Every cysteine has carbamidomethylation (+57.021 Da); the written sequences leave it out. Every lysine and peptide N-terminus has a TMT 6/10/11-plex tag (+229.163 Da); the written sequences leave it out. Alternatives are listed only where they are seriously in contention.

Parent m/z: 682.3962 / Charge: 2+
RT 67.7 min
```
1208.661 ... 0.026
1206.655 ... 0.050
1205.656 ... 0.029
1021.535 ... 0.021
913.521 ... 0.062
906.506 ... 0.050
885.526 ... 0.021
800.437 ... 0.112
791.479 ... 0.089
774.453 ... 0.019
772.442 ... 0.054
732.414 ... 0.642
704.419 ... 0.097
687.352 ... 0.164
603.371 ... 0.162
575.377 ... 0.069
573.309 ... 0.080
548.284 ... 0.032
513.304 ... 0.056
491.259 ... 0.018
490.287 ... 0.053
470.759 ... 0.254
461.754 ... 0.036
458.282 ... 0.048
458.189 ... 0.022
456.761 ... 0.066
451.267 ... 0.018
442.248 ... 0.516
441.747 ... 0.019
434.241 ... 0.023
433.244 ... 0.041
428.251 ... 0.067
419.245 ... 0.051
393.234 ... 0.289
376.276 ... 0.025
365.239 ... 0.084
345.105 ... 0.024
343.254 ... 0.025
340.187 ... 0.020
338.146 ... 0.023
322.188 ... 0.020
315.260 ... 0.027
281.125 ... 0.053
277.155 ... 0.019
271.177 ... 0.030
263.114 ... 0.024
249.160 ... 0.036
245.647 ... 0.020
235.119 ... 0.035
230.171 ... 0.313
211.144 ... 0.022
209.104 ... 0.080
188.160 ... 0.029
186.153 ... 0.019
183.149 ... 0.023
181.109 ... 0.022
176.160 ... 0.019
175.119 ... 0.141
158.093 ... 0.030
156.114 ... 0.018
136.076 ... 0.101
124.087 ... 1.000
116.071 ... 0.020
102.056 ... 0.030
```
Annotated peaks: 175.119 y1 | 451.267 y3 | 791.479 y6 | 906.506 y7 | 1021.535 y8 | 343.254 b1 | 458.282 b2 | 573.309 b3 | 687.352 b4 | 800.437 b5 | 913.521 b6 | 158.093 y1-NH3 | 271.177 y2-NH3 | 434.241 y3-NH3 | 774.453 y6-NH3 | 315.260 a1 | 772.442 a5 | 885.526 a6 | 136.076 imm Y | 230.171 tag ion
Sequence: LDDNLLYLR (99%)
Modified residues: only the fixed ones
Chemical formula: C59[13C]4H103N14[15N]O18
Bond coverage: 7 of 8
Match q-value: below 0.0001
Observed mass: 1362.778 Da
Order not fixed by the main ion series: Y7-L8

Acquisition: The sample was obtained from Mus musculus. Sample conditions: material: skeletal muscle. Protein digestion was performed with trypsin. Source instrument: Q Exactive HF.